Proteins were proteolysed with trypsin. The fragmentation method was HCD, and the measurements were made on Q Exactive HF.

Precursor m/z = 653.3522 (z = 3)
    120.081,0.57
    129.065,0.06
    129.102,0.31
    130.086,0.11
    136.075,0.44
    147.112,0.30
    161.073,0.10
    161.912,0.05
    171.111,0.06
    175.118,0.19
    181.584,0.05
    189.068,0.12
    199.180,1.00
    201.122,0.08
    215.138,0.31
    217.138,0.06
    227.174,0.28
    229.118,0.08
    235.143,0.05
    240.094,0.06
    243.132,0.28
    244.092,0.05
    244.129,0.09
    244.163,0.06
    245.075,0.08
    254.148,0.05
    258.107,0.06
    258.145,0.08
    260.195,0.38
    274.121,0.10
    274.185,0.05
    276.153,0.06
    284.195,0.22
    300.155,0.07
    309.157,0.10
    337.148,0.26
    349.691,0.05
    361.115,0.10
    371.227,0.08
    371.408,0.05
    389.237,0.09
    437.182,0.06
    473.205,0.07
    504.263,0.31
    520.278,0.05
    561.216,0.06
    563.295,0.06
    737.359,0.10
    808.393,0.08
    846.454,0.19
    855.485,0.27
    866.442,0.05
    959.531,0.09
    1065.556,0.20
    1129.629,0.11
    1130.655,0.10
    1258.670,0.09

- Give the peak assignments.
  147.112: y1 +K, 260.195: y2 +L, 389.237: y3 +E, 504.263: y4 +N(deam), 846.454: y7 +DKV, 959.531: y8 +I, 1129.629: y10 +GL, 1258.670: y11 +E, 866.442: y16²⁺, 227.174: b2 +LL, 284.195: b3 +G, 129.102: y1-H2O, 130.086: y1-NH3, 371.227: y3-H2O, 199.180: a2, 300.155: IEG internal, 361.115: GMGD internal

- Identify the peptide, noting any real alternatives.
  LLGMGDIEGLIDKVN(deam)ELK (confident, 99%)

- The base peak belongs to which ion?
  m/z 199.180 is due to a2, that is, the first 2 residues (LL), charge 1+, minus CO.